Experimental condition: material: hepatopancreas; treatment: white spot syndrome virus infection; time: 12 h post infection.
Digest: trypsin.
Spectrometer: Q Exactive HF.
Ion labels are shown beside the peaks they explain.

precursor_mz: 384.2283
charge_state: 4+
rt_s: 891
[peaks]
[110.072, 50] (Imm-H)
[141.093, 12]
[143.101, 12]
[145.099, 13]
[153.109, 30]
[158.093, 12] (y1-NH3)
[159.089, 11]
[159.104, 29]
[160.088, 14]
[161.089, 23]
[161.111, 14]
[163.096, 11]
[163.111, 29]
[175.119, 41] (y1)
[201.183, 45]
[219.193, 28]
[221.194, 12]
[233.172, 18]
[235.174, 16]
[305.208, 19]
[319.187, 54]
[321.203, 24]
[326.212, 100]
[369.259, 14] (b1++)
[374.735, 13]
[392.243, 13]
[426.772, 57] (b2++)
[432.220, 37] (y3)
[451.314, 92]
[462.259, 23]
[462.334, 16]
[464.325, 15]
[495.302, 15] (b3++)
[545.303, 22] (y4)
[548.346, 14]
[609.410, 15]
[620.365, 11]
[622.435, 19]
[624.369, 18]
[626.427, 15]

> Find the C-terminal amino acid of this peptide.
Arginine [R].

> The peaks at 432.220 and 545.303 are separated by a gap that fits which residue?
The step is 113.083; leucine or isoleucine (L/I) has residue mass 113.084 and matches it.

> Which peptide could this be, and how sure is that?
[+304.2054]-K[+304.2054]DHIQER (99%)

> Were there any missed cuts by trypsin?
1 altogether: after K1.

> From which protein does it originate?
Sodium potassium-transporting ATPase subunit beta (C7M84_008757, A0A3R7M5U5), residues 231 to 237; number of other genes with the same peptide: 1.